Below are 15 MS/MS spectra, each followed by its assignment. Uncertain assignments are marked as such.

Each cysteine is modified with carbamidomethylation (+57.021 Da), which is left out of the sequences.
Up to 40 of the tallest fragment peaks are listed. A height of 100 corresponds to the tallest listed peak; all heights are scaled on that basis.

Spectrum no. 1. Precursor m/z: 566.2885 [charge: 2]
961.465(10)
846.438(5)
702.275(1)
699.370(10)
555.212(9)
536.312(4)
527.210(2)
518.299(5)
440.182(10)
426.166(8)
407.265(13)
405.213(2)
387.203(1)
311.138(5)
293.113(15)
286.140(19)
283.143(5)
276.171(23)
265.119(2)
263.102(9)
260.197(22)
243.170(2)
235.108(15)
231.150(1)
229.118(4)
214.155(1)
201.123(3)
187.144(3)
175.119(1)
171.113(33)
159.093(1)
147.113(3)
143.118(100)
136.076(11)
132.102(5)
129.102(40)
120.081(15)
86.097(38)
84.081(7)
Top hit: GLDFYEFKL - near certain
Modified residues: none
Molecular formula: C56H78N10O15
Monoisotopic mass: 1130.5648 Da
Measured neutral mass: 1130.562 Da
Peaks accounted for:
mz,ion
132.102,y1
260.197,y2
407.265,y3
536.312,y4
699.370,y5
846.438,y6
961.465,y7
171.113,b2
286.140,b3
243.170,y2-NH3
518.299,y4-H2O
143.118,a2
201.123,int. LD-CO
229.118,int. LD
235.108,int. DF-CO
263.102,int. DF
265.119,int. YE-CO
276.171,int. FK
283.143,int. FY-CO
293.113,int. YE
311.138,int. FY
387.203,int. EFK-H2O
405.213,int. EFK
426.166,int. DFY
440.182,int. FYE
555.212,int. DFYE
84.081,K-NH3 immonium
86.097,L/I immonium
120.081,F immonium
136.076,Y immonium

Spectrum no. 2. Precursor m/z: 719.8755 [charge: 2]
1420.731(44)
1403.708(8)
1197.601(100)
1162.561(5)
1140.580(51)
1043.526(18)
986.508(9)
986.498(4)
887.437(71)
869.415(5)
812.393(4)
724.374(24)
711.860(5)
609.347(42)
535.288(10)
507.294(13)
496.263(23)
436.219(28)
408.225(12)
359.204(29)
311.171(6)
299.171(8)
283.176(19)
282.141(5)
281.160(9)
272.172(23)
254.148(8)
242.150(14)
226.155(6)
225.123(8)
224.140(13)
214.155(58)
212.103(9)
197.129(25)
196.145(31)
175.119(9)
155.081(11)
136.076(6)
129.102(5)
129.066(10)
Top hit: QIGPGVYDIHSPR - near certain
Modified residues: none
Molecular formula: C64H99N19O19
Monoisotopic mass: 1437.7365 Da
Measured neutral mass: 1437.736 Da
Peaks accounted for:
mz,ion
175.119,y1
272.172,y2
359.204,y3
496.263,y4
609.347,y5
724.374,y6
887.437,y7
986.508,y8
1043.526,y9
1140.580,y10
1197.601,y11
242.150,b2
299.171,b3
224.140,b2-H2O
225.123,b2-NH3
281.160,b3-H2O
436.219,b5-NH3
535.288,b6-NH3
812.393,b8-H2O
214.155,a2
155.081,int. GP
212.103,int. GPG
254.148,int. PGV
311.171,int. GPGV
136.076,Y immonium

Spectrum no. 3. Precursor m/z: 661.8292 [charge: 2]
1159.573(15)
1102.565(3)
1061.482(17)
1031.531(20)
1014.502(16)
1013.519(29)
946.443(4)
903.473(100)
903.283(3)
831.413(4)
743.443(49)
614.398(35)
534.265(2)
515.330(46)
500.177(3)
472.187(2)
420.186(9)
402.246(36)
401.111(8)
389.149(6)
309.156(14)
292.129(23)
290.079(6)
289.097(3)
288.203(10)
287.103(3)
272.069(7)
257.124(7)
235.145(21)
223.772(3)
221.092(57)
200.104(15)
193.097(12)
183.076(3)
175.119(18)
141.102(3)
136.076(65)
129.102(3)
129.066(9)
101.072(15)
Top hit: YGAQCEVINLR - near certain
Modified residues: only the fixed ones
Molecular formula: C56H91N17O18S
Monoisotopic mass: 1321.6449 Da
Measured neutral mass: 1321.644 Da
Peaks accounted for:
mz,ion
175.119,y1
288.203,y2
402.246,y3
515.330,y4
614.398,y5
743.443,y6
903.473,y7
1031.531,y8
1102.565,y9
221.092,b2
292.129,b3
420.186,b4
1013.519,y8-H2O
1014.502,y8-NH3
193.097,a2
129.066,int. GA
200.104,int. AQ
257.124,int. GAQ
272.069,int. CE-H2O
289.097,int. QC
290.079,int. CE
389.149,int. CEV
101.072,Q immonium
136.076,Y immonium

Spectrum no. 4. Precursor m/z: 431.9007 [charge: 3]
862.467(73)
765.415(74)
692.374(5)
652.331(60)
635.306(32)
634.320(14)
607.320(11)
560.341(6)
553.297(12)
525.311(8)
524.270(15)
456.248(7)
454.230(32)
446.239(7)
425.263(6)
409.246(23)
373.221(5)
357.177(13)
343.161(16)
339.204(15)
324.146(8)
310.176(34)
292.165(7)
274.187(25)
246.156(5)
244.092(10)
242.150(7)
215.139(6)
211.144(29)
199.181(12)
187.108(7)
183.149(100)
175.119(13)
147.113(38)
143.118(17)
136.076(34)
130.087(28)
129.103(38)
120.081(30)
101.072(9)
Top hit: KYPGLQFADVR - very likely
Modified residues: none
Molecular formula: C60H92N16O16
Monoisotopic mass: 1292.6877 Da
Measured neutral mass: 1292.680 Da
Peaks accounted for:
mz,ion
175.119,y1
274.187,y2
607.320,y5
292.165,b2
446.239,b4
101.072,Q immonium
120.081,F immonium
136.076,Y immonium

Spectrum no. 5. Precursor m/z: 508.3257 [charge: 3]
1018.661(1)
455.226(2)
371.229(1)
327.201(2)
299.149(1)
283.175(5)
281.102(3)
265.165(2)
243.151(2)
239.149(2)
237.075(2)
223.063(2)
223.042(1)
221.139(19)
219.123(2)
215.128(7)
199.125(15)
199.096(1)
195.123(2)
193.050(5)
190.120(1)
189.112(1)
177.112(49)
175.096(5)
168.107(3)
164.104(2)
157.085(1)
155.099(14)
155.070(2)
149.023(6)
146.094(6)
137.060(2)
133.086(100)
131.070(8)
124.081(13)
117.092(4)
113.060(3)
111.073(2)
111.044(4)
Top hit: none found
Measured neutral mass: 1521.955 Da

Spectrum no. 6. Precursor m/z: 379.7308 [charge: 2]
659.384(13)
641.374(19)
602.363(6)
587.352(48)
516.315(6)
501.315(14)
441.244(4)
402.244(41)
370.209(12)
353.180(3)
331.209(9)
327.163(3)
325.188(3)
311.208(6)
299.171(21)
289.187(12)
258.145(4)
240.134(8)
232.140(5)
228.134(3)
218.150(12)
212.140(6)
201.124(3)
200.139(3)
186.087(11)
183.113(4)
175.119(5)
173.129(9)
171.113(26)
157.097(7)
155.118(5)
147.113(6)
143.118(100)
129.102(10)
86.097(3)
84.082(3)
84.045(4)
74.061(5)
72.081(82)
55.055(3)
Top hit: VGTINVR - likely; AVANLAAK with an M+1 precursor - long shot
The evidence is split between these peptides.
Measured neutral mass: 757.447 Da
Peaks accounted for (top candidate):
mz,ion
175.119,y1
501.315,y4
602.363,y5
659.384,y6
157.097,b2
258.145,b3
641.374,y6-H2O
240.134,b3-H2O
129.102,a2
72.081,V immonium
74.061,T immonium
86.097,L/I immonium

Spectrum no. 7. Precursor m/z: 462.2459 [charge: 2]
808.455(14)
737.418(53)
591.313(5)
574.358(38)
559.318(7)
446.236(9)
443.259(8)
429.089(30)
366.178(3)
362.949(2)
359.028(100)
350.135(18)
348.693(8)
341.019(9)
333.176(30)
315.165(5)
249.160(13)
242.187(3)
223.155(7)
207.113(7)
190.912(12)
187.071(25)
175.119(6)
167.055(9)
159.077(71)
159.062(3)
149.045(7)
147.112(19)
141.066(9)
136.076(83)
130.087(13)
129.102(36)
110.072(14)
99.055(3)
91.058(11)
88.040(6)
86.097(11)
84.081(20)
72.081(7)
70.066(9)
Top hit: DAYIKGEK - very likely
Modified residues: none
Molecular formula: C41H66N10O14
Monoisotopic mass: 922.4760 Da
Measured neutral mass: 922.477 Da
Peaks accounted for:
mz,ion
147.112,y1
333.176,y3
574.358,y5
737.418,y6
808.455,y7
187.071,b2
350.135,b3
591.313,b5
129.102,y1-H2O
130.087,y1-NH3
315.165,y3-H2O
443.259,y4-H2O
88.040,a1
159.077,a2
242.187,int. IK
84.081,K-NH3 immonium
86.097,L/I immonium
136.076,Y immonium

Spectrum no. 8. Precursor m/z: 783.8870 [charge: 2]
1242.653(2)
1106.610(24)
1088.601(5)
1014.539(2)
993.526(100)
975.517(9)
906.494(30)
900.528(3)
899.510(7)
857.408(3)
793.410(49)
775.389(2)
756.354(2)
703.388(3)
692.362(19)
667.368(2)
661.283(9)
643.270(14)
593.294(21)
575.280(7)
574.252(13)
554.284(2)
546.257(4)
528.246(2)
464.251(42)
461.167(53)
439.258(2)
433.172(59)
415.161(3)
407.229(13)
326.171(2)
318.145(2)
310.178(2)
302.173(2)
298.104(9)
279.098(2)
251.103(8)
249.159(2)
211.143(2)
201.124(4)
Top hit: unassigned
Measured neutral mass: 1565.759 Da

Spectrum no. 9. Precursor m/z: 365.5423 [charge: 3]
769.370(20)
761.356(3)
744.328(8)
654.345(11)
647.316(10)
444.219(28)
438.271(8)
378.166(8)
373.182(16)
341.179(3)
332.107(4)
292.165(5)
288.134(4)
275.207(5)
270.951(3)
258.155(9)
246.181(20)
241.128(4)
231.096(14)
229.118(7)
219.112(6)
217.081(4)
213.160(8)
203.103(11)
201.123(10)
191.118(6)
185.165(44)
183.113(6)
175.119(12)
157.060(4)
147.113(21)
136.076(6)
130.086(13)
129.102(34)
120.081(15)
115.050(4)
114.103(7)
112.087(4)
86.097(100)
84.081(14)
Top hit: no reliable match
Measured neutral mass: 1093.605 Da

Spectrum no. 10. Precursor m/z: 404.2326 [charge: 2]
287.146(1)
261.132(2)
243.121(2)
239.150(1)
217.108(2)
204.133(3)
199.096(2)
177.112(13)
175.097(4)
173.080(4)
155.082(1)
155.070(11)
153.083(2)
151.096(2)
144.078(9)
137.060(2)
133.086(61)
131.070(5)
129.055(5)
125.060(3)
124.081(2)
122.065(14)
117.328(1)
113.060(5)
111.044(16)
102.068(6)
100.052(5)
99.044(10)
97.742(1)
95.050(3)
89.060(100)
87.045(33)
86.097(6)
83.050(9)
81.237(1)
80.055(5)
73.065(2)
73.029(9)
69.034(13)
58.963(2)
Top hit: unknown
Measured neutral mass: 806.451 Da

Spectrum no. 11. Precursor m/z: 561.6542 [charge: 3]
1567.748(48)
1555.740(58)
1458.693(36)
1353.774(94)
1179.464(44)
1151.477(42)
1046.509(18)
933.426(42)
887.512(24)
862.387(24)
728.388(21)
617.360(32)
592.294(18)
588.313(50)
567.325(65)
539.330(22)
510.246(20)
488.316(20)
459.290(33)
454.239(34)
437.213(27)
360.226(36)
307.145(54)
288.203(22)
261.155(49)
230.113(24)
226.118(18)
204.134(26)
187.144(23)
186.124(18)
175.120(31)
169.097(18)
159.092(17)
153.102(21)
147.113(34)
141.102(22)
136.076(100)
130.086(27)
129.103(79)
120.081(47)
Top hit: unidentified
Measured neutral mass: 1681.941 Da

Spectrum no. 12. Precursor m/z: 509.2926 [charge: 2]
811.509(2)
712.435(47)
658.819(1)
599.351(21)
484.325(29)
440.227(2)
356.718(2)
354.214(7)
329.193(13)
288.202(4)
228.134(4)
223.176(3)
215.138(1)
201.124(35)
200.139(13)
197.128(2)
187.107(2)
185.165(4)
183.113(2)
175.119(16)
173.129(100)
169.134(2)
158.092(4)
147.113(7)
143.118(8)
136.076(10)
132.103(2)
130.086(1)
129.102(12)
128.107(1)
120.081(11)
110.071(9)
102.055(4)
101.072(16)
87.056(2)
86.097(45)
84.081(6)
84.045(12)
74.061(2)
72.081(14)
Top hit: no peptide assigned
Measured neutral mass: 1016.571 Da

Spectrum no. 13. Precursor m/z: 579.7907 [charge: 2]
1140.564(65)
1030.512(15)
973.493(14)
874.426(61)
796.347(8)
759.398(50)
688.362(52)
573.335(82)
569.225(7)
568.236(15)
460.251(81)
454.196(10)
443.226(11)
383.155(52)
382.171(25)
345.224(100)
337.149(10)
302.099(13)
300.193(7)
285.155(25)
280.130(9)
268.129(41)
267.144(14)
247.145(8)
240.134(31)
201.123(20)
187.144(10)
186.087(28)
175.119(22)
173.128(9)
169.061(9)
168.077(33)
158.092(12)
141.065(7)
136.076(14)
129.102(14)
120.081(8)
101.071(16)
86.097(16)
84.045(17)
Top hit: unidentified
Measured neutral mass: 1157.567 Da

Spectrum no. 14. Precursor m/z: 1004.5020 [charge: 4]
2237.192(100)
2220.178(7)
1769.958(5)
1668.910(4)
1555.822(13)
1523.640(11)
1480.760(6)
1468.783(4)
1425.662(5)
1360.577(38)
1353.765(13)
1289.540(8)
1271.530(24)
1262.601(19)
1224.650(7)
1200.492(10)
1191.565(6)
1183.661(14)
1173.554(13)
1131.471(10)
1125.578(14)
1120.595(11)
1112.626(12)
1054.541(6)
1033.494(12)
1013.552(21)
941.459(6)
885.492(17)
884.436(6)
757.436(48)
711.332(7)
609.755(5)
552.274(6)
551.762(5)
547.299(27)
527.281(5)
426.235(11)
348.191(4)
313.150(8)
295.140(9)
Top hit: none found
Measured neutral mass: 4013.979 Da

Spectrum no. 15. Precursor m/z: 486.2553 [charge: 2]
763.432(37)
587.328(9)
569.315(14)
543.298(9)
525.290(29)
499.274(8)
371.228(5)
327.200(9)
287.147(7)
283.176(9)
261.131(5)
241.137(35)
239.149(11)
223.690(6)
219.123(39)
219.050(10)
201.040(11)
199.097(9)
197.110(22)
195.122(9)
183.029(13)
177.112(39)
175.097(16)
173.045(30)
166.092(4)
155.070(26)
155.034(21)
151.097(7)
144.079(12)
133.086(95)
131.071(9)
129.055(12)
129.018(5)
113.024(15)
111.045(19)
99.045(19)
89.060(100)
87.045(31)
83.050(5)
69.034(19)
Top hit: unidentified
Measured neutral mass: 970.496 Da

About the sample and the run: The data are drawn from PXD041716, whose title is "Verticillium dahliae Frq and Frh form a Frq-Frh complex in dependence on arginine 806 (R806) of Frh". Derived from Verticillium dahliae JR2. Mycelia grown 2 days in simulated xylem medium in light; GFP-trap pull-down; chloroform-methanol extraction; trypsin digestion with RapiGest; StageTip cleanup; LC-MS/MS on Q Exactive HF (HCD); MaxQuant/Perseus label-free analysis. Protease: trypsin. MS used: Q Exactive HF. Fragments with a clear isotope pattern were recalculated as singly charged ions.